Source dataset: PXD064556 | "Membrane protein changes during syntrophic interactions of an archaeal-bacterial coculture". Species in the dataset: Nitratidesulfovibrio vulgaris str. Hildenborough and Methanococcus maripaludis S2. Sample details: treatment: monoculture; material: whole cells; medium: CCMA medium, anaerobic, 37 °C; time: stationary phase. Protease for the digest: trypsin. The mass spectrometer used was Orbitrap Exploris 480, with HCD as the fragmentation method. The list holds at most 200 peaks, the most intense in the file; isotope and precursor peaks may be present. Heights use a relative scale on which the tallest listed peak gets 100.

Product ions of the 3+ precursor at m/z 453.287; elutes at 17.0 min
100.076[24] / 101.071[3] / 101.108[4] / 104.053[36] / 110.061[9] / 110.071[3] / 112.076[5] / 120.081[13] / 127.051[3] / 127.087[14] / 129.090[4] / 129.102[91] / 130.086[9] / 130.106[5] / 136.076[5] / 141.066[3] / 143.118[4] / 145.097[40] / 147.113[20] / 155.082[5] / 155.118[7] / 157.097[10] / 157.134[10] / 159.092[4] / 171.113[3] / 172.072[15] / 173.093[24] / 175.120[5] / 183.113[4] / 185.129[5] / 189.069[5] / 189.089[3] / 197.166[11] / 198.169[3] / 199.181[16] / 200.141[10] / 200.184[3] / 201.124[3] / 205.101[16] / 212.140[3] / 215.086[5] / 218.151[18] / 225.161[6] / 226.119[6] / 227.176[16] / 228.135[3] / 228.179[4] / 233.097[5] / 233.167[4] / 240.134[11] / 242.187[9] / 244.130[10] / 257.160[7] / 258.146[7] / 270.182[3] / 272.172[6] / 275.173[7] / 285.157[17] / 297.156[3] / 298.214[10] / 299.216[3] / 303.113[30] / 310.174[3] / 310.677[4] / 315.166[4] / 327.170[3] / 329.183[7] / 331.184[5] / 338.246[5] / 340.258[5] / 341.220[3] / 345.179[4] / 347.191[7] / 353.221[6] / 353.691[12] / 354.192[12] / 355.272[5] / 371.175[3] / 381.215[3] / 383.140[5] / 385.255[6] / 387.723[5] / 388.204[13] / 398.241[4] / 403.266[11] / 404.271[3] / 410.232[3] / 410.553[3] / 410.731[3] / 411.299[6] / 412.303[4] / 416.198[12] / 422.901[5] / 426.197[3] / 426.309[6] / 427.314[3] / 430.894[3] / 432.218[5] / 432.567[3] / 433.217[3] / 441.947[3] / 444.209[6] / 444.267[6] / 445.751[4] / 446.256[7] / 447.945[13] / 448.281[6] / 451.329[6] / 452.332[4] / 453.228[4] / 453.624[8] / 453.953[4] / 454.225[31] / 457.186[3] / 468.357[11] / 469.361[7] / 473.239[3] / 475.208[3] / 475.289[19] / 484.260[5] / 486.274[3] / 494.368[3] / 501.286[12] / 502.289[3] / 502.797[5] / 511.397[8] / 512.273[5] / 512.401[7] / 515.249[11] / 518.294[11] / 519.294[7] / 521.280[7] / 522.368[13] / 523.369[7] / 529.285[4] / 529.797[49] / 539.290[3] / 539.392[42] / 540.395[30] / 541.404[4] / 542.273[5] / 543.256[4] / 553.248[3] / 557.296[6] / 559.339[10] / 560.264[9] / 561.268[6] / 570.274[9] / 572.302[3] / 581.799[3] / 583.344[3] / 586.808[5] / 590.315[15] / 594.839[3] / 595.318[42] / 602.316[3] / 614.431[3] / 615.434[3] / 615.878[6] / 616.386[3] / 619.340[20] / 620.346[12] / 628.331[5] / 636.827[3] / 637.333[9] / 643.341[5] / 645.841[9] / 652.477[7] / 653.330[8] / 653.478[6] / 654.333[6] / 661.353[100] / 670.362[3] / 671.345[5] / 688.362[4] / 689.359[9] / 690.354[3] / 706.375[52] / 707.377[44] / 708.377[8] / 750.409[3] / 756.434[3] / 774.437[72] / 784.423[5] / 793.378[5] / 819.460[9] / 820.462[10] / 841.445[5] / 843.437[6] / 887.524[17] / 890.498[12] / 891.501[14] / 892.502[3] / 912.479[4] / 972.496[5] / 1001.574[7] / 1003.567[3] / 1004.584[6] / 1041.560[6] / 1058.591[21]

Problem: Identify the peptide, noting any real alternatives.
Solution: KLLLAISTDKQK
ID confidence: 99%
Not ruled out: none

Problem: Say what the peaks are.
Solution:
Imm-Q	101.071
a1	101.108
y1-H2O	129.102
y1-NH3	130.086
y1-H2O iso1	130.106
y1	147.113
b2-NH3	225.161
b2	242.187
y2-H2O	257.160
y2-NH3	258.146
y2	275.173
y5²⁺	310.174
b3-NH3	338.246
y6-NH3²⁺	345.179
y6²⁺	353.691
b3	355.272
y3-H2O	385.255
y3	403.266
y3 iso1	404.271
y7²⁺	410.232
y7²⁺ iso1	410.731
y8²⁺	445.751
b4-NH3	451.329
b4	468.357
b4 iso1	469.361
a5	511.397
y4	518.294
y4 iso1	519.294
b5-NH3	522.368
b5-NH3 iso1	523.369
b5	539.392
b5 iso1	540.395
y5-NH3	602.316
y5	619.340
y5 iso1	620.346
b6	652.477
b6 iso1	653.478
y6-H2O	688.362
y6	706.375
y6 iso1	707.377
y6 iso2	708.377
y7	819.460
y8	890.498

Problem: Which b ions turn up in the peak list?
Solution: b2, b3, b4, b5 and b6.